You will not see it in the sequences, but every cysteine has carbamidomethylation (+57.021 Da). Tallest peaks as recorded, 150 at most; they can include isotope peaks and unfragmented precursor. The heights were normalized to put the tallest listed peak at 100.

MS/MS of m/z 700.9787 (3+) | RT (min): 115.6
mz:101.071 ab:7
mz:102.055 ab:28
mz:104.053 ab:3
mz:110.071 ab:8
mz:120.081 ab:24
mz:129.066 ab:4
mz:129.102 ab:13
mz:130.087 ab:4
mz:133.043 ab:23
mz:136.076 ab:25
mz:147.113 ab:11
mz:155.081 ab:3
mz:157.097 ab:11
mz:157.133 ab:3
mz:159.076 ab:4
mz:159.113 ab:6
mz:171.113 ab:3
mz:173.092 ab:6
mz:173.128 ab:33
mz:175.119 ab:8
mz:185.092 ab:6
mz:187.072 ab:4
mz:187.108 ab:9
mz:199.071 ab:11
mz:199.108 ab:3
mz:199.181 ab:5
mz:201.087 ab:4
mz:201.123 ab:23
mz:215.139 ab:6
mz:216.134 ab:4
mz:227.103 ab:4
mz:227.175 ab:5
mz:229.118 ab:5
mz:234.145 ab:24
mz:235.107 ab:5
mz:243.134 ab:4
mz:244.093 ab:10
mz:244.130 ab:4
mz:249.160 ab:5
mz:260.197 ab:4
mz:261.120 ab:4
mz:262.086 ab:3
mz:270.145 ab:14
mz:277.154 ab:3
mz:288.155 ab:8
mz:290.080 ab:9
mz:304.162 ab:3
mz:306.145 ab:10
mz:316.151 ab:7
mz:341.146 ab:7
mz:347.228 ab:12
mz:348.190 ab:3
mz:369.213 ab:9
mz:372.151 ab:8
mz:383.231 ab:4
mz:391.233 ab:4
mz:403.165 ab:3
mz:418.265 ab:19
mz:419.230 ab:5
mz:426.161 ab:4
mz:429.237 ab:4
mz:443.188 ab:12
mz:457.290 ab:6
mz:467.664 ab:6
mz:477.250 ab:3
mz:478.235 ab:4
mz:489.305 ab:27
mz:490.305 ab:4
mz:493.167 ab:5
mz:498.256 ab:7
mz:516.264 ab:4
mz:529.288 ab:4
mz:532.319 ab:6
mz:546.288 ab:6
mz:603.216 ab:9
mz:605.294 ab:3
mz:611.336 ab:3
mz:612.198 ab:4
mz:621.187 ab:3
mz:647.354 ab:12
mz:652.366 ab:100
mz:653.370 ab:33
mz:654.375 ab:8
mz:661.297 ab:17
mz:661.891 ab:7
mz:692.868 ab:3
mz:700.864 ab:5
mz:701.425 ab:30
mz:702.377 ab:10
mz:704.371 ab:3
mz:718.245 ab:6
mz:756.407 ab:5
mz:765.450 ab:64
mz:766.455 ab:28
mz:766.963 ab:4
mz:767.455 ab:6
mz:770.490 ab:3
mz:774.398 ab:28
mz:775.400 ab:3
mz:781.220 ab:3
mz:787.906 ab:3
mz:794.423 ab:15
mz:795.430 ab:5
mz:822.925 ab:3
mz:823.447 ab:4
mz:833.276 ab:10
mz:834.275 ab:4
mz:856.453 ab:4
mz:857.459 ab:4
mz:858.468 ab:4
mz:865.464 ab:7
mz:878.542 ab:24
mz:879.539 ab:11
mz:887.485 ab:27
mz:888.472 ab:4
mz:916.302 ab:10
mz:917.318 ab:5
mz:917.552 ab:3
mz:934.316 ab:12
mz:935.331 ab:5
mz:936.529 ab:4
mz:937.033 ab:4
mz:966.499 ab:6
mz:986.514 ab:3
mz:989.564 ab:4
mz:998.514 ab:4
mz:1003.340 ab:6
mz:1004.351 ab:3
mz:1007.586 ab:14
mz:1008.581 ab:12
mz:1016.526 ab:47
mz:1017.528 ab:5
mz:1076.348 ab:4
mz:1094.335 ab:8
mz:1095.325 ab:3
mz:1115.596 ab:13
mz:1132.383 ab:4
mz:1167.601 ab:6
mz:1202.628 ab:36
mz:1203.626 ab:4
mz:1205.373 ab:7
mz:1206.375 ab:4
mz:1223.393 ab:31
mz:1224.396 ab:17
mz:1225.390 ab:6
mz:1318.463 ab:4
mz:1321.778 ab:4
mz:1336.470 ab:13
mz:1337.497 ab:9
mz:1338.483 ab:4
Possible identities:
#1 AGDQACDDTCELIYAALSK, probability 0.99
Mods: only the fixed ones
Matched intensity: 53%
Backbone bonds with an ion: 17 of 18
What each peak is: 101.071 [a2] | 102.055 [E immonium] | 129.066 [b2] | 129.102 [y1-H2O] | 130.087 [y1-NH3] | 133.043 [C(cam) immonium] | 136.076 [Y immonium] | 147.113 [y1] | 199.181 [LI-CO internal] | 201.123 [y4-NH3++] | 215.139 [EL-CO internal] | 216.134 [y2-H2O] | 227.175 [LI internal] | 234.145 [y2] | 235.107 [YA internal] | 243.134 [EL internal] | 244.093 [b3] | 249.160 [IY-CO internal] | 262.086 [TC internal] | 277.154 [IY internal] | 290.080 [CE internal] | 306.145 [YAA internal] | 347.228 [y3] | 348.190 [IYA internal] | 372.151 [b4] | 383.231 [y7++] | 403.165 [CEL internal] | 418.265 [y4] | 419.230 [IYAA internal] | 426.161 [b5-NH3] | 443.188 [b5] | 489.305 [y5] | 490.305 [y5 iso1] | 603.216 [b6] | 652.366 [y6] | 653.370 [y6 iso1] | 654.375 [y6 iso2] | 718.245 [b7] | 765.450 [y7] | 766.455 [y7 iso1] | 767.455 [y7 iso2] | 833.276 [b8] | 834.275 [b8 iso1] | 878.542 [y8] | 879.539 [y8 iso1] | 916.302 [b9-H2O] | 934.316 [b9] | 989.564 [y9-H2O] | 1007.586 [y9] | 1008.581 [y9 iso1] | 1076.348 [b10-H2O] | 1167.601 [y10] | 1205.373 [b11-H2O] | 1206.375 [b11-H2O iso1] | 1223.393 [b11] | 1224.396 [b11 iso1] | 1225.390 [b11 iso2] | 1318.463 [b12-H2O] | 1336.470 [b12]
Likely co-fragmented peptide: SLSVELLDELER (2+, m/z 701.87): 175.119 [y1] | 288.155 [b3] | 304.162 [y2] | 516.264 [b5] | 546.288 [y4] | 774.398 [y6] | 857.459 [b8] | 887.485 [y7] | 1016.526 [y8] | 1115.596 [y9] | 1202.628 [y10]

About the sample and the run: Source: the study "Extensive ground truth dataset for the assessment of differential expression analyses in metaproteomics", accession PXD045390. The enzyme used for digestion was trypsin. Fragmentation: HCD; instrument: Orbitrap Exploris 480.